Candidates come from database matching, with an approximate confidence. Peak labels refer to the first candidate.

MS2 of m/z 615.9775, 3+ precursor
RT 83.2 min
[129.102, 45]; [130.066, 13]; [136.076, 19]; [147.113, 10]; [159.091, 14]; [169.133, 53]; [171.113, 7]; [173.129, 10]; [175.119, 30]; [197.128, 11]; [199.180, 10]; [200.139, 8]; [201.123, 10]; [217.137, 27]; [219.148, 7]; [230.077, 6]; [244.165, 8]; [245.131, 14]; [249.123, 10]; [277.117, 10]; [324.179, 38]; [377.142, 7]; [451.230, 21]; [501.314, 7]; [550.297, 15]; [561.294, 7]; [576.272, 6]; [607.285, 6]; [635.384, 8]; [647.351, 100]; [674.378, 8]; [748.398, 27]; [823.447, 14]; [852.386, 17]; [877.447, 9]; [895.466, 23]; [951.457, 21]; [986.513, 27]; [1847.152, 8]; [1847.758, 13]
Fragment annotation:
mz,ion
169.13,internal PV-CO
175.12,y1
197.13,internal PV
200.14,b2
230.08,internal DN
249.12,internal FT
277.12,internal FE
324.18,y5++
377.14,internal DNF
451.23,y3
550.30,y4
576.27,b5
647.35,y5
748.40,y6
852.39,b7
895.47,y7
951.46,b8
Ranking:
  AKDNFFEVFTPVFER (confident)
Elemental formula: C88H124N20O24
Error: +0.5 ppm
Protein match: DnaJ homolog subfamily C member 2 (DNAJC2, Q99543)
Protein positions: 174-188
Organism: Homo sapiens
Peptide ends: one end was not made by the enzyme
Order not shown by the fragments: A1-K2, D3-F5, F6-E7, F13-E14

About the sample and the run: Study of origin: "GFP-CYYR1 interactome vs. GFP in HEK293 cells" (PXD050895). Source organism: Homo sapiens. The sample: strain: HEK293; material: cell lysate; extract: GFP-Trap affinity pull-down. Protease used: trypsin. Spectra were acquired by HCD fragmentation; the instrument was Q Exactive HF-X.